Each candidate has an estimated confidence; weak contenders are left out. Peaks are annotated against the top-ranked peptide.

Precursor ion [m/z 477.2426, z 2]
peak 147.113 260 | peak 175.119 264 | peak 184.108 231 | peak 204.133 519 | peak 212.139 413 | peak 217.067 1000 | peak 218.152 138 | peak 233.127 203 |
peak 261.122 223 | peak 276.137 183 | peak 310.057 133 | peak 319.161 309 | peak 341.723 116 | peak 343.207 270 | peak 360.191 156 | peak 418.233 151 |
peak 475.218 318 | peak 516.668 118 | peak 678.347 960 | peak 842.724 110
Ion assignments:
- 147.113: y1
- 204.133: y2
- 319.161: y3
- 418.233: y4
- 678.347: y6
- 276.137: b2
- 212.139: b2-CH4SO
- 360.191: internal-PYV
- 475.218: internal-PYVD
Rank 1: M[Oxidation]KPYVDGK (99%)
PTMs: oxidation on M1
Molecular formula: C42H68N10O13S
Precursor mass error: +1.9 ppm
Species: Homo sapiens
Peptide ends: one end was not made by the enzyme
Stretches of unproven order: M1-K2, P3-Y4

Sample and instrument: The sample comes from Homo sapiens. Cleavage enzyme: trypsin. Instrument | Q Exactive HF. Note that fragments of known charge are reported as if singly charged.